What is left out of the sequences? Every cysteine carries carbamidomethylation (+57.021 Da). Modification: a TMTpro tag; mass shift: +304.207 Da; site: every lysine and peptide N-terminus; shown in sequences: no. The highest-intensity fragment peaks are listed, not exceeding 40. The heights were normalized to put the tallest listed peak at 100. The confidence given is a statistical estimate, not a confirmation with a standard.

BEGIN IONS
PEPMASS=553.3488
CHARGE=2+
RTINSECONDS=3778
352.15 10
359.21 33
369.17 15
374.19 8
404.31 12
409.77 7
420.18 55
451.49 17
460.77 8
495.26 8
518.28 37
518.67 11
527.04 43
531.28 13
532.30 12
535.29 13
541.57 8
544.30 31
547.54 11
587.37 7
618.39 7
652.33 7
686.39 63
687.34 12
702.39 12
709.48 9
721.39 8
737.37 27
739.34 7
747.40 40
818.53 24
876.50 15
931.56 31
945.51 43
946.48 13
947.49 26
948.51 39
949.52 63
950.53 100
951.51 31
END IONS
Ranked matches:
1. VTIEAIR (likely)
2. VTIEALR (unlikely)
Leucine and isoleucine cannot be told apart here.
Measured neutral mass: 1104.683 Da
Identified fragments under the best match:
747.40,b4
359.21,y3
544.30,prec-H2O^2+
931.56,b6
818.53,b5
702.39,y6
404.31,b1
352.15,y6^2+
618.39,b3

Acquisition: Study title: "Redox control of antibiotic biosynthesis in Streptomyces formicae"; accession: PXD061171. Organism of origin: Streptomyces formicae. Experimental condition: material: whole-cell biomass; medium: SFM agar; time: 5 days growth. Digestion: trypsin. Measured on Orbitrap Eclipse (CID). The fragment scans are low resolution (about ±0.5 m/z).